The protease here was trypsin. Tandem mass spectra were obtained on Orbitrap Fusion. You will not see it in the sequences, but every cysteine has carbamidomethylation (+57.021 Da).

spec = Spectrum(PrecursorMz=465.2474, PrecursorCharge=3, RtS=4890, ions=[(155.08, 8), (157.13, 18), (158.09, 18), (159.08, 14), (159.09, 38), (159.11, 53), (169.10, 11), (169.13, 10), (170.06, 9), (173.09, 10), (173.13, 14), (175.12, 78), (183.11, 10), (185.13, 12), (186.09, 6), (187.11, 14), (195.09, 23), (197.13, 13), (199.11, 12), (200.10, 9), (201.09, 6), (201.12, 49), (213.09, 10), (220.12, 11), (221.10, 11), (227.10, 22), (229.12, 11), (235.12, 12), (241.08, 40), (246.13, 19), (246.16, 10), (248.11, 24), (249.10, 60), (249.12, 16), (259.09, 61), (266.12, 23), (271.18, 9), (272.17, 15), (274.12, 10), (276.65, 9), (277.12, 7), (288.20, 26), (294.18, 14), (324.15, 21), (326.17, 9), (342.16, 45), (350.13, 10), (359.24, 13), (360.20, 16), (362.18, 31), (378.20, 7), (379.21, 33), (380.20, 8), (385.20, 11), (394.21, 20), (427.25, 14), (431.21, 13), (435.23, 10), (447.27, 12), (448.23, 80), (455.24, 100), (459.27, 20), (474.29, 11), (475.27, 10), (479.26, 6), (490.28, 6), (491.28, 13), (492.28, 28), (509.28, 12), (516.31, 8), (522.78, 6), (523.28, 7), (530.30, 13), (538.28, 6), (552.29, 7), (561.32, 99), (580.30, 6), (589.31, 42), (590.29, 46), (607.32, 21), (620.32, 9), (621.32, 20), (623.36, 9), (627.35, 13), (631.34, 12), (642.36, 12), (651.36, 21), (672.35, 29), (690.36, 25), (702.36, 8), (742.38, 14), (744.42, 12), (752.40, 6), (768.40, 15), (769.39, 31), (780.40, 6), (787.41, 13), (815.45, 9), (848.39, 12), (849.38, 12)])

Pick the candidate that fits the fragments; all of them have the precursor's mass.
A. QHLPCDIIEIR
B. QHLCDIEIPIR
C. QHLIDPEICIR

Option C. Count of matched b and y ions: 4 for A, 4 for B and 10 for C.

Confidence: very strong, 99%
Fragment assignments:
m/z 158.09: y1-17
m/z 175.12: y1
m/z 248.11: b2-18
m/z 249.10: b2-17
m/z 266.12: b2
m/z 271.18: y2-17
m/z 288.20: y2
m/z 326.17: int IDP
m/z 362.18: b3-17
m/z 379.21: b3
m/z 385.20: y6-18^2+
m/z 394.21: y6^2+
m/z 431.21: y3-17
m/z 448.23: y3
m/z 474.29: b4-18
m/z 479.26: int HLID
m/z 561.32: y4
m/z 589.31: b5-18
m/z 590.29: b5-17
m/z 607.32: b5
m/z 672.35: y5-18
m/z 690.36: y5
m/z 769.39: y6-18
m/z 787.41: y6